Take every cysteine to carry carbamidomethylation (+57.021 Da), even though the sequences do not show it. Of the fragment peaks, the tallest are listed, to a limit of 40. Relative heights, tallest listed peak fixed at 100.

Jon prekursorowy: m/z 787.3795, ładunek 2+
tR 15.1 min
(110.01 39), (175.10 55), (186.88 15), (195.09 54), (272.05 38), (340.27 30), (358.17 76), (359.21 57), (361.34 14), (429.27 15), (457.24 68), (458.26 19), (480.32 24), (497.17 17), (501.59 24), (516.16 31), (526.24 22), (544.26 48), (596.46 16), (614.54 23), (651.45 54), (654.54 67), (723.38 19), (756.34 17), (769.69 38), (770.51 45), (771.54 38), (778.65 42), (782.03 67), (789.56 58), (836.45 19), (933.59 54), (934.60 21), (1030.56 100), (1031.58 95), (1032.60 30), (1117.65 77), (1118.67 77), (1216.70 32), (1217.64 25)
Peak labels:
y1 175.10
y8 836.45
y9 933.59
y10 1030.56
y11 1117.65
y12 1216.70
b2 195.09
b3 358.17
b4 457.24
b5 544.26
y4-H2O 480.32
b5-H2O 526.24
a4 429.27
y3 or y7-H2O++ 361.34
precursor-H2O++ 778.65
b4 isotope 458.26
y9 isotope 934.60
y12 isotope 1217.64
Call: HGYVSPPPGSPHGER (0.99)
Modified residues: none
Calculated mass: 1572.7433 Da
Cleavages seen: 7 of 14
From protein: Proteophosphoglycan ppg4, related (TGME49_224540, S8F0G0)
Position in protein: 4517-4531
Organism: Toxoplasma gondii
Neutral mass: 1572.744 Da
Order not shown by the fragments: H1-G2, P8-E14

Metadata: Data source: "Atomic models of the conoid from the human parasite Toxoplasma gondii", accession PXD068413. The sample analysed here came from Toxoplasma gondii. Isolated conoid preparation run on 12% Bis-Tris SDS-PAGE, lanes cut into three sections and pooled, in-gel trypsin digestion; 2 h gradient on C18 CSH nanocolumn, Orbitrap Eclipse OT-IT-HCD. The proteins were cleaved with trypsin. Mass spectrometer: Orbitrap Eclipse. The fragment scans are low resolution (about ±0.5 m/z).